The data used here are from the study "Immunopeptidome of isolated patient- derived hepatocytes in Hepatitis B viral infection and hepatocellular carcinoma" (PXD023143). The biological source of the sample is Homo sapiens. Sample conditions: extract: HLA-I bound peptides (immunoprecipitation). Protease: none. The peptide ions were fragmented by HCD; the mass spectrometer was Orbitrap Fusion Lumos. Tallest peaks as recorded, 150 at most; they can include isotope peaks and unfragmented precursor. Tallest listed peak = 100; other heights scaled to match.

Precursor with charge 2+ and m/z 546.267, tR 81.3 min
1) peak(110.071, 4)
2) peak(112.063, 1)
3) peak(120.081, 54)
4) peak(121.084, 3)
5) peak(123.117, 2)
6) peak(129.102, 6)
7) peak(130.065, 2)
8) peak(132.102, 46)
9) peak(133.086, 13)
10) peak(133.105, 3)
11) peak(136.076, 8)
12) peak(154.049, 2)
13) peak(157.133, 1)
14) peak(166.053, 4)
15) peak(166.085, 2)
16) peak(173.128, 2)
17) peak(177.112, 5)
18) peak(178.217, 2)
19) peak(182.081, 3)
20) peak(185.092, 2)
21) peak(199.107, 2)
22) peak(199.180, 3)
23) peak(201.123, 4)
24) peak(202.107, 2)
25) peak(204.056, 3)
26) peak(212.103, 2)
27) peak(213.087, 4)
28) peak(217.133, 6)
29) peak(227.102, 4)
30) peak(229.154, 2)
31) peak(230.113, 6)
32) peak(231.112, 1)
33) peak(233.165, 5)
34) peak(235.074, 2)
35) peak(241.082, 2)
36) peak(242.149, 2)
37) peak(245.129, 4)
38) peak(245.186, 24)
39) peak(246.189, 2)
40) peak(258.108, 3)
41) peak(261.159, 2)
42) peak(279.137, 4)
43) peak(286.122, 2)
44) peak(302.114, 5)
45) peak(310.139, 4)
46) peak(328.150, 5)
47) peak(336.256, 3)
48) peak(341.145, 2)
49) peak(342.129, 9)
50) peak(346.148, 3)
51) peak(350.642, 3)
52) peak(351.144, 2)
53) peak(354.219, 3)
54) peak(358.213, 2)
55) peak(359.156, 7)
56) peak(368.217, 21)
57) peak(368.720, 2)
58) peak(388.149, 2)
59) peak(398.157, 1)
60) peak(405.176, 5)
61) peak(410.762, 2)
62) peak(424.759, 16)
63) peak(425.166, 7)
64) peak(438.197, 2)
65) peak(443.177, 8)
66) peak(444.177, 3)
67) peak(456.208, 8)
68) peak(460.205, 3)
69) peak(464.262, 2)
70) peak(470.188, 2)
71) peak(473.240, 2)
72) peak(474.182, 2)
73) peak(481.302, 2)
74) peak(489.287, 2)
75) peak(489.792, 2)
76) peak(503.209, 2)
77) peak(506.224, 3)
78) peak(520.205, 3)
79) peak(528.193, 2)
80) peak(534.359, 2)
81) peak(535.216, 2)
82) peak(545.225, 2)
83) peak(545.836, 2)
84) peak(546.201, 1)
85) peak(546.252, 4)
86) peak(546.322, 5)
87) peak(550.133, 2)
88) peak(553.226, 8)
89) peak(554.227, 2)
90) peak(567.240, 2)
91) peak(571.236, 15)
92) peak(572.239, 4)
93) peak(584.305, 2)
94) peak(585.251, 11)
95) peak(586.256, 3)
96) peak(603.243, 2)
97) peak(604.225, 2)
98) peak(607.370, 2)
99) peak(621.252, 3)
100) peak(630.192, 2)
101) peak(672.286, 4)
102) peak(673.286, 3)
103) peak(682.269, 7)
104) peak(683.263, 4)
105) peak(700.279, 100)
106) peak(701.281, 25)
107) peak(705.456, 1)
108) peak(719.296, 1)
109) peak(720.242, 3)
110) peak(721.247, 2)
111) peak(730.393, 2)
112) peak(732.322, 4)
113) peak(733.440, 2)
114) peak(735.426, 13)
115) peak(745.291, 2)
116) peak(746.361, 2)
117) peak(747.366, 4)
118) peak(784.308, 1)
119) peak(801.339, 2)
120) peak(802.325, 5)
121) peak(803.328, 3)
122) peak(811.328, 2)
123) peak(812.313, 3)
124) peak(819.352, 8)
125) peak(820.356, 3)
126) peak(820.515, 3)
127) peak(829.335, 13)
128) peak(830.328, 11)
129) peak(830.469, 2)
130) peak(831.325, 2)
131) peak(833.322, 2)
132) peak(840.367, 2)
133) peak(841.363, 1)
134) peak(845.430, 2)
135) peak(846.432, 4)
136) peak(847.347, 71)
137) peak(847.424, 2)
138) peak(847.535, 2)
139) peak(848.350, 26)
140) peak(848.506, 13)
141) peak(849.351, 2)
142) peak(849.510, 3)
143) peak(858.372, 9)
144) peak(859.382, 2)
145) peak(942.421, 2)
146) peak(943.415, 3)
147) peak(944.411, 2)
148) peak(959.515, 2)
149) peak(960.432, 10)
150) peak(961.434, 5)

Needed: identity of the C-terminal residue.
Leucine or isoleucine [L/I].

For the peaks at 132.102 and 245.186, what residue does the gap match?
The separation is 113.084, consistent with leucine or isoleucine (L/I) at residue mass 113.084.

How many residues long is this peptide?
9 residues.

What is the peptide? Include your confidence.
#1 DPETQEFIL, probability 99%

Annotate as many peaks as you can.
132.102 → y1
245.186 → y2
213.087 → b2
342.129 → b3
443.177 → b4
571.236 → b5
700.279 → b6
847.347 → b7
960.432 → b8
425.166 → b4-H2O
553.226 → b5-H2O
682.269 → b6-H2O
829.335 → b7-H2O
942.421 → b8-H2O
185.092 → a2
672.286 → a6
819.352 → a7
199.107 → int(PE-CO)
212.103 → int(TQ-H2O)
227.102 → int(PE)
230.113 → int(TQ)
233.165 → int(FI-CO)
258.108 → int(QE)
261.159 → int(FI)
310.139 → int(PET-H2O)
328.150 → int(PET)
341.145 → int(ETQ-H2O)
359.156 → int(ETQ)
405.176 → int(QEF)
456.208 → int(PETQ)
506.224 → int(TQEF)
585.251 → int(PETQE)
732.322 → int(PETQEF)
120.081 → imm F
121.084 → imm F M+1
133.105 → y1 M+1
246.189 → y2 M+1
444.177 → b4 M+1
554.227 → b5-H2O M+1
572.239 → b5 M+1
586.256 → int(PETQE) M+1
701.281 → b6 M+1
820.356 → a7 M+1
848.350 → b7 M+1
849.351 → b7 M+2
961.434 → b8 M+1

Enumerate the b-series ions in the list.
b2, b3, b4, b5, b6, b7 and b8.

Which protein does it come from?
Peroxisomal acyl-coenzyme A oxidase 1 (ACOX1, Q15067), residues 157 to 165.